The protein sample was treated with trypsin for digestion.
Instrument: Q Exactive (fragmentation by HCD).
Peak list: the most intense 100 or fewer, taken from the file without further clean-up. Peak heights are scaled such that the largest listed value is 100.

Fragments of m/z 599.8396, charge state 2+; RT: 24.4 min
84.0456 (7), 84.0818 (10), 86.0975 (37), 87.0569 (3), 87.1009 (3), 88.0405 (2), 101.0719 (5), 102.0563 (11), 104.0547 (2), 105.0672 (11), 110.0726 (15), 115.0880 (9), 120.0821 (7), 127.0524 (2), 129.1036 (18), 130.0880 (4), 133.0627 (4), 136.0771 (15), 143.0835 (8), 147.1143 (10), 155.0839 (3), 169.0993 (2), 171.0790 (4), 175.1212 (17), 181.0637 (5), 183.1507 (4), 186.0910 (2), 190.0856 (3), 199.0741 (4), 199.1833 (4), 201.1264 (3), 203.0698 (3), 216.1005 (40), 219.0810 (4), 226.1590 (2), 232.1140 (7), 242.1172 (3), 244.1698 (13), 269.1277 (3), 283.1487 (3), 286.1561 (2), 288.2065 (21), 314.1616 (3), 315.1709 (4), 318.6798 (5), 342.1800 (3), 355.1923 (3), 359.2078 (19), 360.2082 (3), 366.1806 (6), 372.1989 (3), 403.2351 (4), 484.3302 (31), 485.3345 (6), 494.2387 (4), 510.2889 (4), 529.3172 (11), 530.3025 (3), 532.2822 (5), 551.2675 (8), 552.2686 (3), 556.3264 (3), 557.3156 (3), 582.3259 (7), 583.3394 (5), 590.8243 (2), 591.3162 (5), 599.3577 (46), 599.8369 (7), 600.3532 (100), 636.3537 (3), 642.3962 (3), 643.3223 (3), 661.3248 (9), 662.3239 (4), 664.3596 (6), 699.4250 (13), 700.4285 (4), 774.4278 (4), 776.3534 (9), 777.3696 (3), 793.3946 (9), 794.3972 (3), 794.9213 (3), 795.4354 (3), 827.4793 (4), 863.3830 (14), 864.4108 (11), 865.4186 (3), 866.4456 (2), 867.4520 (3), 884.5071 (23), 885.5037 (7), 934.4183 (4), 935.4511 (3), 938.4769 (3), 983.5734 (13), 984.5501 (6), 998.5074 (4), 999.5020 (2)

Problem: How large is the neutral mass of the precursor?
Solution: 1197.665 Da, calculated as (m/z − 1.00728) × 2.

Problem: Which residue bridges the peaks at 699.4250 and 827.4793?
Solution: They sit 128.0543 apart, and that matches glutamine (Q) (residue mass 128.0586).

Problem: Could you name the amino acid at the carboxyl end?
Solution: Arginine, R.

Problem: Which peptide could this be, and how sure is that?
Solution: SQVGQGIGIPSR 99%

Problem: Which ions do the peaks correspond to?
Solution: [(175.1212, "y1 +R"), (359.2078, "y3 +PS"), (529.3172, "y5 +GI"), (642.3962, "y6 +I"), (699.4250, "y7 +G"), (827.4793, "y8 +Q"), (884.5071, "y9 +G"), (983.5734, "y10 +V"), (556.3264, "y11++ +Q"), (216.1005, "b2 +SQ"), (315.1709, "b3 +V"), (342.1800, "y3-NH3"), (199.0741, "b2-NH3"), (590.8243, "precursor-H2O++"), (591.3162, "precursor-NH3++"), (599.8369, "precursor++"), (84.0456, "imm. Q-NH3"), (86.0975, "imm. L/I"), (101.0719, "imm. Q"), (87.1009, "imm. L/I isotope"), (360.2082, "y3 isotope"), (700.4285, "y7 isotope"), (885.5037, "y9 isotope")]

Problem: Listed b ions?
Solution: b2 and b3.

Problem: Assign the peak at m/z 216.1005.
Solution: m/z 216.1005 represents b2, namely the first 2 residues (SQ), charge 1+.

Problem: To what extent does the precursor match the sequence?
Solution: Calculation gives m/z 599.8306, hence an error of +15.1 ppm.